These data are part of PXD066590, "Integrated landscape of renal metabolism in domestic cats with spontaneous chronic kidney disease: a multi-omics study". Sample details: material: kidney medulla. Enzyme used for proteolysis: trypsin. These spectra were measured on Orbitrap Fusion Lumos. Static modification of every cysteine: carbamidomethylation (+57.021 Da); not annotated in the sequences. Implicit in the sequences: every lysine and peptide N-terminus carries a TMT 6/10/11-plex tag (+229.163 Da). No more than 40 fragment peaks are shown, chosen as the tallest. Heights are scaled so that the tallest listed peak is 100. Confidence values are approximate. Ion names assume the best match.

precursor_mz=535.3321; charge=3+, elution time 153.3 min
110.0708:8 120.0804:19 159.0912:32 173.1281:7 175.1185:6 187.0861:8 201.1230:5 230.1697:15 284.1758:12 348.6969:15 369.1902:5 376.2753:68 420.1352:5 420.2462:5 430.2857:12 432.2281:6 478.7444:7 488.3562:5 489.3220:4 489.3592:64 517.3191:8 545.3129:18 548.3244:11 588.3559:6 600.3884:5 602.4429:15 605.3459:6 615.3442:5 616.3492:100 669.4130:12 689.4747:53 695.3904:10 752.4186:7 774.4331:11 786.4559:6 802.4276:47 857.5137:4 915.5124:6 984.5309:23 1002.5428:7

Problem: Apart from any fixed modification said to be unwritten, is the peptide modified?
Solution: No, nothing to report.

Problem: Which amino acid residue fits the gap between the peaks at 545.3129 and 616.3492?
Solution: Delta = 71.0363; match: alanine (A) (residue mass 71.0371).

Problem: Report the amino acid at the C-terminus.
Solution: Lysine, K.

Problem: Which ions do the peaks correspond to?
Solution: 159.0912 Imm-W | 173.1281 int SL-CO | 201.1230 int SL | 230.1697 tag ion | 376.2753 y1 | 432.2281 b2 | 489.3592 y2 | 517.3191 a3 | 545.3129 b3 | 588.3559 a4 | 602.4429 y3 | 616.3492 b4 | 689.4747 y4 | 774.4331 a5 | 802.4276 b5 | 915.5124 b6 | 984.5309 b7-H2O | 1002.5428 b7

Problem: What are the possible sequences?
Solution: DSLAWLSLIK
Chance of being right: 0.99

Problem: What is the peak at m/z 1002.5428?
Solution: At m/z 1002.5428: b7, corresponding to the first 7 residues (DSLAWLS), charge 1+.

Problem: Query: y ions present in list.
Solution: y1, y2, y3 and y4.